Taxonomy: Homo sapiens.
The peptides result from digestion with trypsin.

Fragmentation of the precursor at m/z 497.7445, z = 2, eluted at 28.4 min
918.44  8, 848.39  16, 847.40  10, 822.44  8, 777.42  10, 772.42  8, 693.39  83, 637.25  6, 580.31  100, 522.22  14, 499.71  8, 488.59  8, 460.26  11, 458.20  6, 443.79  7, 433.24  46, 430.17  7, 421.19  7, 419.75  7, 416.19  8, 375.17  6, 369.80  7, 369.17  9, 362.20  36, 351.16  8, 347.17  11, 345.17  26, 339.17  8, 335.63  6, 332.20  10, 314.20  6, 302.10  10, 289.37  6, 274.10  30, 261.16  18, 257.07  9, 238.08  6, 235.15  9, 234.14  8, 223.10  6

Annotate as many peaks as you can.
234.14: y2+ | 362.20: y3+ | 433.24: y4+ | 580.31: y5+ | 693.39: y6+ | 822.44: y7+ | 302.10: b2+ | 848.39: b7+ | 345.17: y3-NH3+ | 274.10: a2+ | 347.17: internal-FAQ | 460.26: internal-IFAQ

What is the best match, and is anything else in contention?
[+57.0215]-DEIFAQSK (0.85)

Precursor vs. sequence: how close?
The error is -2.3 ppm relative to the theoretical m/z of 497.7456.

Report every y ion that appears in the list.
y2, y3, y4, y5, y6 and y7.